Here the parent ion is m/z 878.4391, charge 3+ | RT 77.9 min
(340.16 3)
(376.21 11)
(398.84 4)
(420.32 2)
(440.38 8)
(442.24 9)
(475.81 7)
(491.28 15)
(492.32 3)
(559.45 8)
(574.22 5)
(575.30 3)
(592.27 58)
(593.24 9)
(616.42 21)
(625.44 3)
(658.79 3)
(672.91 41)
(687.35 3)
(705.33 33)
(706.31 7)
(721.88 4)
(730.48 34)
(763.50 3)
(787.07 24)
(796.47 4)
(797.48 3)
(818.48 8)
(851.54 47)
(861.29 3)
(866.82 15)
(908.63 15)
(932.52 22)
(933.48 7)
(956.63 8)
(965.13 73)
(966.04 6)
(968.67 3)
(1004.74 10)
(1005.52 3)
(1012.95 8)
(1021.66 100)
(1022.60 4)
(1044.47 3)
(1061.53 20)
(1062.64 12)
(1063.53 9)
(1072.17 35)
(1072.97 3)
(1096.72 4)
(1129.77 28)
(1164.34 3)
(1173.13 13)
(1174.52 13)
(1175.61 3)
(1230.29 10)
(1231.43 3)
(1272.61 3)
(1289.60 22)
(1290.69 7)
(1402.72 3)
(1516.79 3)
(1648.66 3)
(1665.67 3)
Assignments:
ion	m/z
y3	376.21
y4	491.28
y5	592.27
y6	705.33
y7	818.48
y8	932.52
y9	1061.53
y10	1174.52
y11	1289.60
y12	1402.72
y13	1516.79
y14	1665.67
y18++	1004.74
y20++	1096.72
b1	442.24
b5	796.47
b5++	398.84
b7	968.67
b8++	559.45
b9++	616.42
b10++	672.91
b11++	730.48
b12++	787.07
b13++	851.54
b14++	908.63
b15++	965.13
b16++	1021.66
b17++	1072.17
b18++	1129.77
b19++	1173.13
b20++	1230.29
y5-H2O	574.22
y6-H2O	687.35
y9-NH3	1044.47
y11-NH3	1272.61
b6-H2O++	440.38
b16-H2O++ or b16-NH3++	1012.95
y4 M+1	492.32
y5 M+1	593.24
y6 M+1	706.31
y8 M+1	933.48
y9 M+1	1062.64
y10 M+1	1175.61
y11 M+1	1290.69
Candidate: [TMTpro]-HPSAVTAC[Methylthio]NLDLENLITDSNR
Conf.: 99%
Theoretical neutral mass: 2632.2910 Da; Precursor mass error: +1.7 ppm; Share of listed intensity explained: 90%; Bonds covered: 17 of 20; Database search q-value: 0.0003; Stretches of unproven order: P2-S3, A4-V5, T6-A7

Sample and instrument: Material from Homo sapiens was analysed. Recorded for this sample: strain: neuroblastoma cell line expressing inducible ALK-BirA*; material: cells; extract: streptavidin pull-down of biotinylated proteins. Digestion protease: trypsin. Which instrument and fragmentation? Orbitrap Fusion Lumos and CID. MS2 resolution: low (0.5 m/z tolerance).